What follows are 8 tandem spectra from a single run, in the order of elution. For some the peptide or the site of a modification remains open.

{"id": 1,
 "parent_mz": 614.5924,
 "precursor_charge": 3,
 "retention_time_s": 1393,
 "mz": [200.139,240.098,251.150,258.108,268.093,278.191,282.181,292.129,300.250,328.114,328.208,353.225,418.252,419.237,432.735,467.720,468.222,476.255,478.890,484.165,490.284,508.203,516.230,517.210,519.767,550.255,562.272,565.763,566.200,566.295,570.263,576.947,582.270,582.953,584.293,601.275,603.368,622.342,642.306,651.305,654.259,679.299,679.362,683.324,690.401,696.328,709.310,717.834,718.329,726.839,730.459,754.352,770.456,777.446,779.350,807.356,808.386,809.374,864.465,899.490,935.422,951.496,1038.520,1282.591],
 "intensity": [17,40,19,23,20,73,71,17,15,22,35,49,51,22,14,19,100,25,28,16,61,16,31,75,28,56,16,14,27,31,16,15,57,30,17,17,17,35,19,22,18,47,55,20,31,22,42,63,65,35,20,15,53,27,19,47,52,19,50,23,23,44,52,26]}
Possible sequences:
1) AGYST[+79.9663]DESSSSSLHATR[+6.0201] (0.85)
2) AGYS[+79.9663]TDESSSSSLHATR[+6.0201] (0.15)
Precursor mass error: -1.0 ppm; Organism: Homo sapiens; Observed mass: 1840.755 Da
Peak assignments, assuming the first:
y3: 353.225
y4: 490.284
y5: 603.368
y6: 690.401
y8: 864.465
y8++: 432.735
y9: 951.496
y9++: 476.255
y10: 1038.520
y10++: 519.767
y11++: 584.293
y12: 1282.591
b3: 292.129
y13-H3PO4++: 683.324
y14-H3PO4++: 726.839

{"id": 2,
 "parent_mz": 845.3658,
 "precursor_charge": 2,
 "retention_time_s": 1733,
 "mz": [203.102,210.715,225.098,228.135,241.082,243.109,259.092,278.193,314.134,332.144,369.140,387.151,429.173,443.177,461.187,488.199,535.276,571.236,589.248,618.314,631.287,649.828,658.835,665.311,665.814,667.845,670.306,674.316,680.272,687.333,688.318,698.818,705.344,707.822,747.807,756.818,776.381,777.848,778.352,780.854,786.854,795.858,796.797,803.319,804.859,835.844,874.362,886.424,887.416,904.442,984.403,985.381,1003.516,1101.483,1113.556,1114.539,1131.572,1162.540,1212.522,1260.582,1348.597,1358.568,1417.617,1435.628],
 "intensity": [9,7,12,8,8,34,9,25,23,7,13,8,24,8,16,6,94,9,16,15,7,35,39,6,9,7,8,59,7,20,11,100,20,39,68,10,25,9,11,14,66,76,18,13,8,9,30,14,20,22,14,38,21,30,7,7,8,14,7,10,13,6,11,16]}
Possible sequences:
1) TTEEQVQAST[+79.9663]PC[+57.0215]PR[+6.0201] (0.98)
Precursor mass error: -0.1 ppm; Organism: Homo sapiens; Observed mass: 1688.717 Da
Peak assignments:
y2: 278.193
y4: 535.276
y6: 803.319
y7: 874.362
y9: 1101.483
y11: 1358.568
b2: 203.102
b3: 332.144
b4: 461.187
b5: 589.248
b6: 688.318
b8: 887.416
y5-H3PO4: 618.314
y6-H3PO4: 705.344
y7-H3PO4: 776.381
y7-NH3++: 429.173
y8-H3PO4: 904.442
y8-H2O: 984.403
y8-NH3: 985.381
y9-H3PO4: 1003.516
y10-H3PO4: 1131.572
y10-NH3: 1212.522
b3-H2O: 314.134
b4-H2O: 443.177
b5-H2O: 571.236
b6-H2O: 670.306
internal EEQ-H2O: 369.140
internal EEQ: 387.151
internal TEEQ: 488.199

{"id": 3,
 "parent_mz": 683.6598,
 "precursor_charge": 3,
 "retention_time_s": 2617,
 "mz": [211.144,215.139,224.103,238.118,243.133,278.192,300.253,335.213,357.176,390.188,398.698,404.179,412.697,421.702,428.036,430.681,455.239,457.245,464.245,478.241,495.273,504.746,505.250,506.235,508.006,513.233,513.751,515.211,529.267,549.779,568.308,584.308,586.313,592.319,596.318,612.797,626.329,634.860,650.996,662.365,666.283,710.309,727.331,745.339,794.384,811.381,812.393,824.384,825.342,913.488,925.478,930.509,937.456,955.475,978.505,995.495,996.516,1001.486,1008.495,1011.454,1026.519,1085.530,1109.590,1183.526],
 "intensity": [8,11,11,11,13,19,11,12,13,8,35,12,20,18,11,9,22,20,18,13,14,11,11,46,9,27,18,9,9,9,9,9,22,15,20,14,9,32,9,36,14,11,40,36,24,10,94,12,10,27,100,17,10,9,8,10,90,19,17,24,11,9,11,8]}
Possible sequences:
1) ENK[+4.0251]GNDT[+79.9663]PLALESTNTEK[+4.0251] (0.90)
Precursor mass error: +1.2 ppm; Organism: Homo sapiens; Observed mass: 2047.958 Da
Peak assignments:
y4: 495.273
y5: 596.318
y7: 812.393
y8: 925.478
y9: 996.516
y10: 1109.590
b13++: 727.331
y4-NH3: 478.241
y7-H2O: 794.384
y9-H2O: 978.505
b5-H2O: 529.267
b7-H3PO4: 745.339
b8-H3PO4++: 421.702
b9-H3PO4: 955.475
b10-H3PO4: 1026.519
prec-H3PO4+++: 650.996
internal PL: 211.144
internal LE-CO: 215.139
internal LE: 243.133
internal STNT: 404.179

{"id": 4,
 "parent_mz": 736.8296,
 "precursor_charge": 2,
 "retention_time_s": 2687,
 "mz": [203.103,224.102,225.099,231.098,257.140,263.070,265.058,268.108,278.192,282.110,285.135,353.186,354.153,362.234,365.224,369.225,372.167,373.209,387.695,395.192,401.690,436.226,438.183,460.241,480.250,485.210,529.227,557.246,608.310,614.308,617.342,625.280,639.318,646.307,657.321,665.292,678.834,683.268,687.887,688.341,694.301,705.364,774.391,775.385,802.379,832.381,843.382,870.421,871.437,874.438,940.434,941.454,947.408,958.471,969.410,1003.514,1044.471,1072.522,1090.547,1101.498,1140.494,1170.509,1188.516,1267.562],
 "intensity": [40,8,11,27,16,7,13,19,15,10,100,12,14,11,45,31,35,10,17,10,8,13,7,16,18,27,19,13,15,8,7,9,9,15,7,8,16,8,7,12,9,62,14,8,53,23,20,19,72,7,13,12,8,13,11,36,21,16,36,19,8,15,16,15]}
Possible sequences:
1) FHSPSTTWS[+79.9663]PNK[+4.0251] (0.80)
2) FHSPS[+79.9663]TTWSPNK[+4.0251] (0.05)
3) FHSPSTT[+79.9663]WSPNK[+4.0251] (0.05)
4) FHSPST[+79.9663]TWSPNK[+4.0251] (0.05)
Organism: Homo sapiens; Observed mass: 1471.645 Da
Peak assignments, assuming the first:
y3: 362.234
y4: 529.227
y9: 1101.498
y10: 1188.516
b2: 285.135
b3: 372.167
y5-H3PO4: 617.342
y9-H3PO4: 1003.514
y10-H3PO4: 1090.547
y10-H2O: 1170.509
y11-H3PO4++: 614.308
b3-H2O: 354.153
a2: 257.140

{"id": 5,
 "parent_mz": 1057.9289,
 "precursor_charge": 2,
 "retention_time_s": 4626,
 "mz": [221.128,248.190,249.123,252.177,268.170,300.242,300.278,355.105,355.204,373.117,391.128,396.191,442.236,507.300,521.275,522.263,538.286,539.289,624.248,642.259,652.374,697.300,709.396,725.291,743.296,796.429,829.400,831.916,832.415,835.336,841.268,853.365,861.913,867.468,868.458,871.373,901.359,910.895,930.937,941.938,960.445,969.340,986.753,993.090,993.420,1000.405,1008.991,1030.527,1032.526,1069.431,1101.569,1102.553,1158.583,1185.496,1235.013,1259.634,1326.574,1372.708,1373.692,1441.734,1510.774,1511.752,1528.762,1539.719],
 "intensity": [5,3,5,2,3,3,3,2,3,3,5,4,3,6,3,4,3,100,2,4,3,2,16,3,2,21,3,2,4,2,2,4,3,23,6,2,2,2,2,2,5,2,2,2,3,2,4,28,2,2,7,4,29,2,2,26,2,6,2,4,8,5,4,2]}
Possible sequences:
1) SS[+79.9663]SM[+15.9949]SS[+79.9663]LTGAYASGIPSSSR[+6.0201] (0.35)
2) SSS[+79.9663]M[+15.9949]SS[+79.9663]LTGAYASGIPSSSR[+6.0201] (0.30)
3) S[+79.9663]SSM[+15.9949]SS[+79.9663]LTGAYASGIPSSSR[+6.0201] (0.25)
Organism: Homo sapiens; Observed mass: 2113.843 Da
Peak assignments, assuming the first:
y2: 268.170
y3: 355.204
y4: 442.236
y5: 539.289
y6: 652.374
y7: 709.396
y8: 796.429
y9: 867.468
y10: 1030.527
y11: 1101.569
y12: 1158.583
y13: 1259.634
y14: 1372.708
y15: 1539.719
y5-H2O: 521.275
y5-NH3: 522.263
y15-H3PO4: 1441.734
y16-H3PO4: 1528.762
b4-H3PO4: 391.128

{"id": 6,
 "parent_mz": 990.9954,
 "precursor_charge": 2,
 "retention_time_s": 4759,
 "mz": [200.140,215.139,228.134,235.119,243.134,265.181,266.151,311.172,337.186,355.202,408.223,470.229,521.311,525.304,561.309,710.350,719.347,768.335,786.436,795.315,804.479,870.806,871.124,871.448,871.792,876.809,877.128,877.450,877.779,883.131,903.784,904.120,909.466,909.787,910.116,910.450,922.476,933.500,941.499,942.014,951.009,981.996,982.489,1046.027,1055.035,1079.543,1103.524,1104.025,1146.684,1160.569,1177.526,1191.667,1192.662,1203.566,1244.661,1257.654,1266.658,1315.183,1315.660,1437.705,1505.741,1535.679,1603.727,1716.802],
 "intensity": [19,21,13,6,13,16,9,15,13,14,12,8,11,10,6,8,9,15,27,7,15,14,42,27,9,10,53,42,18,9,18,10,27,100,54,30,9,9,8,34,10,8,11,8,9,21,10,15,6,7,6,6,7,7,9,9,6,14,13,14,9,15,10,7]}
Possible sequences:
1) NITFTC[+57.0215]PR[+6.0201]T[+79.9663]PSELINK[+4.0251] (0.65)
Observed mass: 1979.976 Da
Peak assignments:
y2: 265.181
y7: 804.479
y10: 1244.661
y12: 1505.741
b2: 228.134
b9: 1177.526
b13: 1603.727
b14: 1716.802
y10-H3PO4: 1146.684
b3-H2O: 311.172
b9-H3PO4: 1079.543
a2: 200.140
prec-H3PO4++: 942.014
prec-H2O++: 981.996
prec-NH3++: 982.489

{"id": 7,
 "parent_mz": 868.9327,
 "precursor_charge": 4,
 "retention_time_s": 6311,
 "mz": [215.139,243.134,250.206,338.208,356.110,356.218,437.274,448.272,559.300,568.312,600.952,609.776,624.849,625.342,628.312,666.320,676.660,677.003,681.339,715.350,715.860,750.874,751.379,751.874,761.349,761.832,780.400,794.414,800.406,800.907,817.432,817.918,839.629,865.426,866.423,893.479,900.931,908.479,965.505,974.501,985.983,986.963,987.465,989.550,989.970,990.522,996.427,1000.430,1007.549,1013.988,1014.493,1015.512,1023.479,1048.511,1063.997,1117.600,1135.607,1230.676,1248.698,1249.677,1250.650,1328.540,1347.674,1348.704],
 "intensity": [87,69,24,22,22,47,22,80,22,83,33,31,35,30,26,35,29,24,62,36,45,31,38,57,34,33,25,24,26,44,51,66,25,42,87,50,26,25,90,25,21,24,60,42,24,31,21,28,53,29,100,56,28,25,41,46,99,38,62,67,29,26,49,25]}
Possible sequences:
1) ELLVSQHTVQLVGGLS[+79.9663]PLSSPSDTK[+4.0251]AES[+79.9663]PAEK[+4.0251] (0.45)
2) ELLVSQHTVQLVGGLS[+79.9663]PLSS[+79.9663]PSDTK[+4.0251]AESPAEK[+4.0251] (0.20)
3) ELLVSQHTVQLVGGLS[+79.9663]PLS[+79.9663]SPSDTK[+4.0251]AESPAEK[+4.0251] (0.15)
4) ELLVSQHTVQLVGGLS[+79.9663]PLSSPSDT[+79.9663]K[+4.0251]AESPAEK[+4.0251] (0.05)
Organism: Homo sapiens; Observed mass: 3471.702 Da
Peak assignments, assuming the first:
y4: 448.272
y9: 1048.511
y14++: 761.349
y16++: 866.423
b2: 243.134
b3: 356.218
b8: 908.479
b9: 1007.549
b10: 1135.607
b10++: 568.312
b11: 1248.698
b11++: 624.849
y16-H3PO4++: 817.432
y17-H3PO4++: 900.931
y19-H3PO4++: 985.983
y20-H3PO4++: 1014.493
b3-H2O: 338.208
b4-H2O: 437.274
b9-H2O: 989.550
b9-NH3: 990.522
b10-H2O: 1117.600
b10-H2O++: 559.300
b11-H2O: 1230.676
a2: 215.139

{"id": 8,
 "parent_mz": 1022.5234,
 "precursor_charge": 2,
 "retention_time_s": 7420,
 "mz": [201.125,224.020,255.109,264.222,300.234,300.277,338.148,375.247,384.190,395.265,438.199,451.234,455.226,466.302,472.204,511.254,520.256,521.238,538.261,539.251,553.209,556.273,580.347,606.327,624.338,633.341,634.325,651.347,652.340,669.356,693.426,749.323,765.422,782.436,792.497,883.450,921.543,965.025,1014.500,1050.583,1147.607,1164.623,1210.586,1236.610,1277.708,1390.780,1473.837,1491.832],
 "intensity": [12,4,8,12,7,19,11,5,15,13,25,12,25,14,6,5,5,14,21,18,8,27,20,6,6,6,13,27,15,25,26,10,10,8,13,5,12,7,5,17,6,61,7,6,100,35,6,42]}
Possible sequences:
1) SLS[+79.9663]NATIINEEVLNAMLK[+4.0251] (0.95)
Precursor mass error: +3.0 ppm; Organism: Homo sapiens; Observed mass: 2043.032 Da
Peak assignments:
y2: 264.222
y3: 395.265
y4: 466.302
y5: 580.347
y6: 693.426
y7: 792.497
y8: 921.543
y9: 1050.583
y10: 1164.623
y11: 1277.708
y12: 1390.780
y13: 1491.832
b2: 201.125
b5: 553.209
y10-NH3: 1147.607
y13-H2O: 1473.837
b4-H3PO4: 384.190
b5-H3PO4: 455.226
b6-H3PO4: 556.273
b7-H3PO4: 669.356
b7-H2O: 749.323
b8-H3PO4: 782.436
internal NEEV: 472.204

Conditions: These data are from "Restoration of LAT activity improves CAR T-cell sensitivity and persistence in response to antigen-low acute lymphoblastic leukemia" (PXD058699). The sample was obtained from Homo sapiens. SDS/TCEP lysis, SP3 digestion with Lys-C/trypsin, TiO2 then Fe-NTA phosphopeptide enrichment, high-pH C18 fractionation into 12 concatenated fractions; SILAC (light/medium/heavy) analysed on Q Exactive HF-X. Conditions of this sample: strain: Jurkat (CD22BBz CAR clone) co-incubated with NALM6; material: cells; time: 15 min co-incubation; extract: phosphopeptides (TiO2 and Fe-NTA enrichment); fraction: high pH fraction 5. The peptides come from proteins digested with trypsin. Recorded with HCD fragmentation (instrument: Q Exactive HF-X).